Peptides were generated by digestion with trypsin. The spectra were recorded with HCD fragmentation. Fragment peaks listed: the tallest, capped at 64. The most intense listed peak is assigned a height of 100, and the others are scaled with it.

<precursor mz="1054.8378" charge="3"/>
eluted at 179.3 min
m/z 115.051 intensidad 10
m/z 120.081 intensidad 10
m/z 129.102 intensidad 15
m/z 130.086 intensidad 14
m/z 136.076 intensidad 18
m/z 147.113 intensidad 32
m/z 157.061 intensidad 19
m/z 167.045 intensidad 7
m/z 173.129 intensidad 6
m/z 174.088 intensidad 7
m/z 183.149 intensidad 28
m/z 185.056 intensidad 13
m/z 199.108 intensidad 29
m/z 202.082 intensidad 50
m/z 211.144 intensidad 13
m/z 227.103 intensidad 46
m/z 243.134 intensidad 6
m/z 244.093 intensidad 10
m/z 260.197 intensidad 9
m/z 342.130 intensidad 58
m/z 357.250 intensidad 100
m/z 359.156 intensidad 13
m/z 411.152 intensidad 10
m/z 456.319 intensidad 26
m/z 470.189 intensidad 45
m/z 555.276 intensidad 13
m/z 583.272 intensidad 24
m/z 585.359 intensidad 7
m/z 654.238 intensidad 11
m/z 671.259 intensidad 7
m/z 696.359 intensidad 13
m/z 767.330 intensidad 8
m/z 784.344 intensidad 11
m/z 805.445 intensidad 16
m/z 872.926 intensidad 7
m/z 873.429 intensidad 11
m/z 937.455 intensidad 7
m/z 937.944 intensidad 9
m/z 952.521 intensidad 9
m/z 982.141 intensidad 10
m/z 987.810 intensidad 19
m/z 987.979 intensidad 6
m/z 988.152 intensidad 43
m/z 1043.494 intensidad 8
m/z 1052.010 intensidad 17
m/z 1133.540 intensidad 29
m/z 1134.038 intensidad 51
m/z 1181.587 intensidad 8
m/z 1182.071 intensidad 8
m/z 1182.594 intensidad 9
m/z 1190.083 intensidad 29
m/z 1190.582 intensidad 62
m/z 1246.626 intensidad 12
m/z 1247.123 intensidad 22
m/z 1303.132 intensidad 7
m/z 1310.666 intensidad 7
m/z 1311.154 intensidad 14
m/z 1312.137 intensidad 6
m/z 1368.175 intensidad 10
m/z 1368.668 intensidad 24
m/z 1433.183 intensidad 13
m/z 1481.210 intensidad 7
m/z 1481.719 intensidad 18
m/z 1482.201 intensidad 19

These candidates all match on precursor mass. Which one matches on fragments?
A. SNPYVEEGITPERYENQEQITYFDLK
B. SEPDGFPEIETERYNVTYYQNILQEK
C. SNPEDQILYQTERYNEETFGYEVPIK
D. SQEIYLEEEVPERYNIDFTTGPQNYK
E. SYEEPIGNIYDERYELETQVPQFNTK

C: SNPEDQILYQTERYNEETFGYEVPIK. Matched ions (b and y): 4 for A, 1 for B, 21 for C, 1 for D and 1 for E.

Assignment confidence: firm, 99%
Labelled peaks:
147.113: y1
260.197: y2
357.250: y3
456.319: y4
585.359: y5
805.445: y7
952.521: y8
1182.594: y10
872.926: y14++
937.455: y15++
987.979: y16++
1052.010: y17++
1133.540: y18++
1190.083: y19++
1246.626: y20++
1310.666: y21++
1368.175: y22++
1481.210: y24++
987.810: y24+++
202.082: b2
671.259: b6
784.344: b7
129.102: y1-H2O
130.086: y1-NH3
1043.494: y17-NH3++
185.056: b2-NH3
411.152: b4-NH3
654.238: b6-NH3
767.330: b7-NH3
174.088: a2
183.149: int(PI-CO)
199.108: int(PE-CO)
211.144: int(PI)
227.103: int(PE)
244.093: int(DQ)
342.130: int(PED)
359.156: int(QTE)
470.189: int(PEDQ)
583.272: int(PEDQI)
696.359: int(PEDQIL)
120.081: F immonium
136.076: Y immonium
873.429: y14++ iso1
988.152: y24+++ iso1
1134.038: y18++ iso1
1190.582: y19++ iso1
1247.123: y20++ iso1
1368.668: y22++ iso1
1481.719: y24++ iso1